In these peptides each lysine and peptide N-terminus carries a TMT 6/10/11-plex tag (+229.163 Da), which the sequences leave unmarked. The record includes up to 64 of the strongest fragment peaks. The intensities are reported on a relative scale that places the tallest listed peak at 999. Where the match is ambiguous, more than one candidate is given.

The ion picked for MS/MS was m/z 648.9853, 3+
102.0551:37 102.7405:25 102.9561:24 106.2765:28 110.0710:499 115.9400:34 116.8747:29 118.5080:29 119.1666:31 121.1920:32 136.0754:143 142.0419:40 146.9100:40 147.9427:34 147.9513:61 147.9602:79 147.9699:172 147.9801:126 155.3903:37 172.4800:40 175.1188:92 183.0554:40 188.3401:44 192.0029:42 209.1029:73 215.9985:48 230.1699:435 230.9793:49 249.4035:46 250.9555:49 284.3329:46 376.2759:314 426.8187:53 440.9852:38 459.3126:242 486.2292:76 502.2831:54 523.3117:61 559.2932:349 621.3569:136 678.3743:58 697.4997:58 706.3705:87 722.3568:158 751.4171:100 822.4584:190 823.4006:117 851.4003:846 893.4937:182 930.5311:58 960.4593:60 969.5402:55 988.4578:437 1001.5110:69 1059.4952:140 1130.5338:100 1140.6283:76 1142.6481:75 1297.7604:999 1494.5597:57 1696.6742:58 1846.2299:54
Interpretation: VDDYEHAAEYM[+15.9949]K
Confidence: 0.99
Close rivals: none
Chemical formula: C80[13C]8H131N17[15N]2O28S
Calculated monoisotopic mass: 1943.9341 Da
Intensity explained: 56%
Bond coverage: 8 of 11
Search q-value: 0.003
Precursor neutral mass: 1943.934 Da
Annotated peaks: Imm-E = 102.0551; Imm-H = 110.0710; Imm-Y = 136.0754; tag ion = 230.1699; y1 = 376.2759; y2-CH4SO = 459.3126; y2 = 523.3117; b3 = 559.2932; b4 = 722.3568; y4-CH4SO = 751.4171; y5-CH4SO = 822.4584; a5 = 823.4006; b5 = 851.4003; y6-CH4SO = 893.4937; a6 = 960.4593; b6 = 988.4578; b7 = 1059.4952; b8 = 1130.5338

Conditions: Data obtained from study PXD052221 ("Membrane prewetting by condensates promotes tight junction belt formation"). Sample source (organism): Canis lupus familiaris. Experimental condition: strain: MDCK-II. Proteolysis: trypsin. Instrument used: Orbitrap Fusion Lumos.